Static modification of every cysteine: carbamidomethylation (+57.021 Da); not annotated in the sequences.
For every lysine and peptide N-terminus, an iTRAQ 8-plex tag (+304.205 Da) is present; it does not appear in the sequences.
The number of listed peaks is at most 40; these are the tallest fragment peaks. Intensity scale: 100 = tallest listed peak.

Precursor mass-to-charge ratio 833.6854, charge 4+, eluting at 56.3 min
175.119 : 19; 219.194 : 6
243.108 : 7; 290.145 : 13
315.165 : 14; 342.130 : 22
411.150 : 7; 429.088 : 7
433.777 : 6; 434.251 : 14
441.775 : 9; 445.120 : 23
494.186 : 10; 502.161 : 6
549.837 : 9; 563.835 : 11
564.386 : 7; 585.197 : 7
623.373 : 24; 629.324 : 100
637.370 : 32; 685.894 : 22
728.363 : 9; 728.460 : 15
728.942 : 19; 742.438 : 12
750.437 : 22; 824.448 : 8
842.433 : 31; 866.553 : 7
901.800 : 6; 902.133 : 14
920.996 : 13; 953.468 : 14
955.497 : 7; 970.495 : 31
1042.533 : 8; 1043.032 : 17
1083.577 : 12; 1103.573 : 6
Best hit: EKPYFPIP[Oxidation]EDCTFIQNVPLEDR [55%]; EKPYFP[Oxidation]IPEDCTFIQNVPLEDR [15%]
Too few site-determining ions to place the modification firmly.
Explained peaks under the best match: 175.12 is y1 | 243.11 is internal QN | 290.15 is y2 | 315.17 is y5²⁺ | 433.78 is b2²⁺ | 434.25 is b1 | 563.84 is b4²⁺ | 629.32 is y5 | 637.37 is b5²⁺ | 685.89 is b6²⁺ | 742.44 is b7²⁺ | 842.43 is y7 | 866.55 is b2 | 921.00 is b10²⁺ | 953.47 is y8-NH3 | 970.50 is y8 | 1042.53 is b12-H2O²⁺ | 1043.03 is b12-NH3²⁺ | 1083.58 is y9

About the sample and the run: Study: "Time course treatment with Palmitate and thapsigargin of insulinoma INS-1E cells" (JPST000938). The sample analysed here came from Rattus rattus. Experimental condition: material: INS-1E insulinoma cells; strain: INS-1E. Proteins were proteolysed with trypsin. Peptides were fragmented with HCD and the spectra were recorded on LTQ Orbitrap Velos.